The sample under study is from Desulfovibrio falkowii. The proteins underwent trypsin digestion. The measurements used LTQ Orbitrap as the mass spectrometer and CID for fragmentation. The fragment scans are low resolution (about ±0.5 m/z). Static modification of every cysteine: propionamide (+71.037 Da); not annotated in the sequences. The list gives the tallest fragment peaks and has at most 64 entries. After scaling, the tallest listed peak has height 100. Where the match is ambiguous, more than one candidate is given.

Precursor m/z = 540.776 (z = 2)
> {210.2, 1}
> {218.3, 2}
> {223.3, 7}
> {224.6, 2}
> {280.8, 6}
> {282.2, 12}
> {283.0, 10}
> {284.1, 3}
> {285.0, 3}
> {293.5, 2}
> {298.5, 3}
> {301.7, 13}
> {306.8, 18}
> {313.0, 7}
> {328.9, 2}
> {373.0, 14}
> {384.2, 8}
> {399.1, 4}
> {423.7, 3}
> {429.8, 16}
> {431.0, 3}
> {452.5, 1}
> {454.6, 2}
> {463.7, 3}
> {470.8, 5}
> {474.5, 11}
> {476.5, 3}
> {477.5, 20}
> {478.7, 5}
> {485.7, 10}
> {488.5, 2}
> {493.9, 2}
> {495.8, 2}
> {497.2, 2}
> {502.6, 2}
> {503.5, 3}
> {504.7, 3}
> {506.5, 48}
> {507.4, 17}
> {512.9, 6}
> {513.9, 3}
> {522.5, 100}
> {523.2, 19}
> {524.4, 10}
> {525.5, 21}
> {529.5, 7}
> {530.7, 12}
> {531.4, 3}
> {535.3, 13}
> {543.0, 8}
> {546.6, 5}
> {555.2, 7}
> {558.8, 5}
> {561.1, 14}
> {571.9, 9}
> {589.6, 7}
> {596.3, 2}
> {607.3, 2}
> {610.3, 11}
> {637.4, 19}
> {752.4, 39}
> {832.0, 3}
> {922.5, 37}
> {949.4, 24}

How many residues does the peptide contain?
9 residues.

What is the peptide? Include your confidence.
SAGIDYWRL (high, 99%)

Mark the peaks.
ion	m/z
y3 +WRL	474.5
y4 +Y	637.4
y5 +D	752.4
y7 +GI	922.5
b6	607.3
b8 +WR	949.4

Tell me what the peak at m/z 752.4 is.
The identity of the m/z 752.4 peak is y5: the last 5 residues (DYWRL), charge 1+.

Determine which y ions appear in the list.
y3, y4, y5 and y7.

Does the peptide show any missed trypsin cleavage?
The number of missed sites is 1: after R8.